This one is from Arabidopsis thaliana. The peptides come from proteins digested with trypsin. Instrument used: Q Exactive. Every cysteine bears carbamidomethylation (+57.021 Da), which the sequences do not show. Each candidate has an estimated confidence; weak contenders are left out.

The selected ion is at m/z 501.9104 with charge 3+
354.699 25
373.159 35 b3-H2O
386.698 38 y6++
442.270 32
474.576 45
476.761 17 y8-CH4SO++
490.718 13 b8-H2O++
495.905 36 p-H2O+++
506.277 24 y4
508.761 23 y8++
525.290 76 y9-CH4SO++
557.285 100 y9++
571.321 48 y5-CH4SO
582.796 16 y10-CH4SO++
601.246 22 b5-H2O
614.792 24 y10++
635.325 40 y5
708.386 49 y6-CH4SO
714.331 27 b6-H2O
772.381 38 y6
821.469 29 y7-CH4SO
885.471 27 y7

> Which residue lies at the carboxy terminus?
R (arginine).

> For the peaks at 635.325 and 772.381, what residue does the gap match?
A difference of 137.056 is observed; it matches histidine (H), residue mass 137.059.

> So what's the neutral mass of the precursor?
From (m/z − 1.00728) × 3 we get 1502.709 Da.

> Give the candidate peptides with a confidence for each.
1. QFDPMLHEAIM(+15.99)R (99%)

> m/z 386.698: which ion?
At m/z 386.698 the ion is y6++, which denotes the last 6 residues (HEAIMR), charge 2+.

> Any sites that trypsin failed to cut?
Missed sites: 0.

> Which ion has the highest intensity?
The ion y9++ accounts for m/z 557.285: the last 9 residues (PMLHEAIMR), charge 2+.